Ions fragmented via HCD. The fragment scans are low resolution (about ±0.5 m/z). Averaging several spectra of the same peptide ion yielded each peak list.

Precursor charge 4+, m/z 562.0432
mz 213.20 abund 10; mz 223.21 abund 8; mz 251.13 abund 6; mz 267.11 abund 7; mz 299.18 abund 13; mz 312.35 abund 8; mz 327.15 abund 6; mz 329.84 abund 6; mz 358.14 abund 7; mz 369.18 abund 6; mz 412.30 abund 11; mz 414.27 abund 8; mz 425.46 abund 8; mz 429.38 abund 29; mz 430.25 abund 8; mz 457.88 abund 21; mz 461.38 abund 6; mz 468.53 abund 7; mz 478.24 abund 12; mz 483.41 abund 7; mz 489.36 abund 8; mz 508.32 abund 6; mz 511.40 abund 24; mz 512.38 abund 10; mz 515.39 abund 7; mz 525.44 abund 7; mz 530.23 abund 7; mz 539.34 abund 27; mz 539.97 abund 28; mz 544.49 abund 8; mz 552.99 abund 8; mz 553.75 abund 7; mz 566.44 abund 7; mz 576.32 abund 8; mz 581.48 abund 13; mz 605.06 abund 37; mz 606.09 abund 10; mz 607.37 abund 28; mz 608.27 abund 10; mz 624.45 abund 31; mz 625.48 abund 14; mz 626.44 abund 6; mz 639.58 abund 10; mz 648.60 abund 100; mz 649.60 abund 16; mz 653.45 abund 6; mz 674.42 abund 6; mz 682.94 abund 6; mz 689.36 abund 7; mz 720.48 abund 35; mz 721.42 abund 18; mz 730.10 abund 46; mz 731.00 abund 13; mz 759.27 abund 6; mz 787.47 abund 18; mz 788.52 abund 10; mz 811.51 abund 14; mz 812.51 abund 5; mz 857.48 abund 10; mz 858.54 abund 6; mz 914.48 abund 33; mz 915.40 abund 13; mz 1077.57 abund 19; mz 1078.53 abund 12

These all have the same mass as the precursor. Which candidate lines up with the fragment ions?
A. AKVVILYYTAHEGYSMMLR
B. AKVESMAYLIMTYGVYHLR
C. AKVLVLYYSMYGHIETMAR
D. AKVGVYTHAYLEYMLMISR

C = AKVLVLYYSMYGHIETMAR.

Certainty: 0.99
Fragment ions:
| m/z | ion |
|---|---|
| 299.18 | b3 |
| 412.30 | b4 |
| 429.38 | y7(2+) |
| 457.88 | y8(2+) |
| 478.24 | y4 |
| 483.41 | a5 |
| 511.40 | b5 |
| 512.38 | b5 13C |
| 530.23 | y9-18(2+) |
| 539.34 | y9(2+) |
| 605.06 | y10(2+) |
| 607.37 | y5 |
| 608.27 | y5 13C |
| 624.45 | b6 |
| 625.48 | b6 13C |
| 648.60 | y11(2+) |
| 720.48 | y6 |
| 721.42 | y6 13C |
| 730.10 | y12(2+) |
| 787.47 | b7 |
| 788.52 | b7 13C |
| 811.51 | y13(2+) |
| 857.48 | y7 |
| 858.54 | y7 13C |
| 914.48 | y8 |
| 915.40 | y8 13C |
| 1077.57 | y9 |
| 1078.53 | y9 13C |